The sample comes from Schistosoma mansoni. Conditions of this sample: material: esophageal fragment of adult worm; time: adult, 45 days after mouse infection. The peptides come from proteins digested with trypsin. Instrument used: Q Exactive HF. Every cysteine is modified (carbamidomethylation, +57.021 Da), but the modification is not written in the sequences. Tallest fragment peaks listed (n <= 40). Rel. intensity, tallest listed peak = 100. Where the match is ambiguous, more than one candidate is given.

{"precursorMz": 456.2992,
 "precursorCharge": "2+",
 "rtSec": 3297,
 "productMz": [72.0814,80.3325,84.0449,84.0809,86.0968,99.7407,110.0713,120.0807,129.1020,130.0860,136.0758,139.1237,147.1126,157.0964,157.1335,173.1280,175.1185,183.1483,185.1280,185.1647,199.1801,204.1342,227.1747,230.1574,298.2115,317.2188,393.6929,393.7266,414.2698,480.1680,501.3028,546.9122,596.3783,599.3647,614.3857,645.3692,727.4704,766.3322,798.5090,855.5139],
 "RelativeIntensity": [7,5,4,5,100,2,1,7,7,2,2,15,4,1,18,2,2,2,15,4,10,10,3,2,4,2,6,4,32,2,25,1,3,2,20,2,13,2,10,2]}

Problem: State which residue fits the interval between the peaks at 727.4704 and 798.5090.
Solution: That is a gap of 71.0386, so it matches alanine (A) (residue mass 71.0371).

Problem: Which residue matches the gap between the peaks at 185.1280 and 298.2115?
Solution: They sit 113.0835 apart, and that matches leucine or isoleucine (L/I) (residue mass 113.0841).

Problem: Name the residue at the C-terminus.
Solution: Lysine (K).

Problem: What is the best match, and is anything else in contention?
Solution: LAILSPLGK
Match probability: 99%

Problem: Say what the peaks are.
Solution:
| m/z | ion |
|---|---|
| 147.1126 | y1+ |
| 204.1342 | y2+ |
| 317.2188 | y3+ |
| 414.2698 | y4+ |
| 501.3028 | y5+ |
| 614.3857 | y6+ |
| 727.4704 | y7+ |
| 798.5090 | y8+ |
| 185.1280 | b2+ |
| 298.2115 | b3+ |
| 129.1020 | y1-H2O+ |
| 130.0860 | y1-NH3+ |
| 596.3783 | y6-H2O+ |
| 157.1335 | a2+ |
| 199.1801 | int IL-CO |
| 227.1747 | int IL |
| 84.0809 | immonium K-NH3 |
| 86.0968 | immonium L/I |

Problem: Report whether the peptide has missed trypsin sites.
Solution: It has none.

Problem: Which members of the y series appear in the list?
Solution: y1, y2, y3, y4, y5, y6, y7 and y8.

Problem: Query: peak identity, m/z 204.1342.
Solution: That peak, m/z 204.1342, is y2+: the last 2 residues (GK), charge 1+.

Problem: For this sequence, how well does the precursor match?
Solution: Against the calculated m/z of 456.2999, the error is -1.4 ppm.